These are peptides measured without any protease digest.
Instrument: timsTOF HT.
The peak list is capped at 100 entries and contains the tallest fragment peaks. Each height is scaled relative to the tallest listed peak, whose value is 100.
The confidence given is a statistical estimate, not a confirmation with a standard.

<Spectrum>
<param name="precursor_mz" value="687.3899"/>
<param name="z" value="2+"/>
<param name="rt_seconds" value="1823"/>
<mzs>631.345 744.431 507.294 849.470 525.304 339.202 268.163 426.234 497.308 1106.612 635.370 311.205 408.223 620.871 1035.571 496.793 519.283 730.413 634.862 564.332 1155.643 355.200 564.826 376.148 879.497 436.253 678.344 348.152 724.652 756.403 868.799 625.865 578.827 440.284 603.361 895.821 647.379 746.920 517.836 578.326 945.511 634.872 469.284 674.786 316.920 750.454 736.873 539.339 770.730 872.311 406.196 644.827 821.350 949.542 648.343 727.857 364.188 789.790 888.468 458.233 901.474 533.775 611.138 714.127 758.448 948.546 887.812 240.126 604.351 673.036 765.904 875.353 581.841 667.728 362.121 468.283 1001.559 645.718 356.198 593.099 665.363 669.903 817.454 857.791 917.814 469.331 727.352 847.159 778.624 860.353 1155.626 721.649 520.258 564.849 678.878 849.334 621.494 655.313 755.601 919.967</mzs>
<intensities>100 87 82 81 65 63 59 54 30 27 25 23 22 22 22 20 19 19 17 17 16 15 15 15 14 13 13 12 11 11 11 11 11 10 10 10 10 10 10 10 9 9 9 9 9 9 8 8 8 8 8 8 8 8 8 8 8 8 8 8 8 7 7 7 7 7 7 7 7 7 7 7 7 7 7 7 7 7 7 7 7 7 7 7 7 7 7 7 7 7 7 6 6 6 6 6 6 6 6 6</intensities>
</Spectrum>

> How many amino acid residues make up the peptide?
A total of 13 residues.

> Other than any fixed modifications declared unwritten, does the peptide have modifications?
No modifications to list.

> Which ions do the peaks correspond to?
849.470 (y7) | 948.546 (y8) | 1035.571 (y9) | 1106.612 (y10) | 268.163 (b3) | 339.202 (b4) | 426.234 (b5) | 525.304 (b6) | 750.454 (b8) | 879.497 (b9) | 496.793 (b10++) | 1155.643 (b11) | 578.326 (b11++) | 634.862 (b12++) | 364.188 (y3-H2O) | 408.223 (b5-H2O) | 507.294 (b6-H2O) | 604.351 (b7-H2O) | 625.865 (b12-H2O++) | 311.205 (a4) | 497.308 (a6) | 678.878 (prec-NH3++) | 355.200 (internal PKE) | 406.196 (internal ELY) | 468.283 (internal PKEL) | 519.283 (internal ELYL) | 631.345 (internal PKELY) | 744.431 (internal PKELYL) | 578.827 (b11++ 13C) | 949.542 (y8 13C)

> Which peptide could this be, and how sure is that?
PAVASVPKELYLS
Certainty: firm, 99%

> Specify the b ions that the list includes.
b3, b4, b5, b6, b8, b9, b10, b11 and b12.

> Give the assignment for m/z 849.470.
m/z 849.470: y7, the last 7 residues (PKELYLS), charge 1+.

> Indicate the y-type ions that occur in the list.
y7, y8, y9 and y10.